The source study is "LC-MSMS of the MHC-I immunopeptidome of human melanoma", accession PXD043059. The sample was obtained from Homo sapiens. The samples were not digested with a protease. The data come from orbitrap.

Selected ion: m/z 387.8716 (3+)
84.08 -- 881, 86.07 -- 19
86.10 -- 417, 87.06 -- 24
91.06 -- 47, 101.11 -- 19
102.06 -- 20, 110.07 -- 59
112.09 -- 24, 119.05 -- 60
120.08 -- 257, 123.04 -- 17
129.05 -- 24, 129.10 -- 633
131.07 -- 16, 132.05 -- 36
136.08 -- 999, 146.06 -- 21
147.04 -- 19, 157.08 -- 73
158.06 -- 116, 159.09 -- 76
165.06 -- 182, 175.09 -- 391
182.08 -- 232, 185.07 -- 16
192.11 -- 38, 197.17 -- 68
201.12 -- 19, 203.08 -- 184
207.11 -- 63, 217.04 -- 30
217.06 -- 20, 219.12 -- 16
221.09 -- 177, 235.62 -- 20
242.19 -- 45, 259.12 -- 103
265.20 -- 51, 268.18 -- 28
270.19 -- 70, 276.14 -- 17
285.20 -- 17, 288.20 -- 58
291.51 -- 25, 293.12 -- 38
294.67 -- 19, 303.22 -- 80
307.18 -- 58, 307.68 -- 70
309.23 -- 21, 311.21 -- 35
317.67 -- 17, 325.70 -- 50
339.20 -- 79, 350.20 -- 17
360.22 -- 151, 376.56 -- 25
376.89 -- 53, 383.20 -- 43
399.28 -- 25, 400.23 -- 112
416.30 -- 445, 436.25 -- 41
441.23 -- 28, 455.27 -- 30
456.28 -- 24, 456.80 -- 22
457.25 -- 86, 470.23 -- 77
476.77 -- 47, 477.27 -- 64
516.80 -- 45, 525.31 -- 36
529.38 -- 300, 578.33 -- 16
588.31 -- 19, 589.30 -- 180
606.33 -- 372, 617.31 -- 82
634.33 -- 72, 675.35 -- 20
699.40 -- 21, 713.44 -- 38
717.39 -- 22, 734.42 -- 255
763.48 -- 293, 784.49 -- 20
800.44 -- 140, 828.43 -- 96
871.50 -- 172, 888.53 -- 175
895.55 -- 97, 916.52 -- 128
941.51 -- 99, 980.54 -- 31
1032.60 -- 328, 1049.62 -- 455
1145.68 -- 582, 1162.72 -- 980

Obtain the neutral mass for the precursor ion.
Applying (m/z − 1.00728) × 3 yields 1160.593 Da.

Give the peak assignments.
84.08: imm K-17, 86.10: imm L/I, 87.06: imm N, 101.11: a1, 136.08: imm Y, 182.08: y1, 242.19: b2, 339.20: b3-17, 441.23: b7^2, 578.33: a5, 588.31: b5-18, 589.30: b5-17, 606.33: b5, 717.39: b6-17, 734.42: b6, 980.54: b8

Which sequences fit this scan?
KLNSYKM(+15.99)VY
How sure: 99%
Probable second peptide in the scan: KRDSFLKRL (3+), giving 285.20: b2, 288.20: y2, 400.23: b3, 416.30: y3, 529.38: y4, 634.33: b5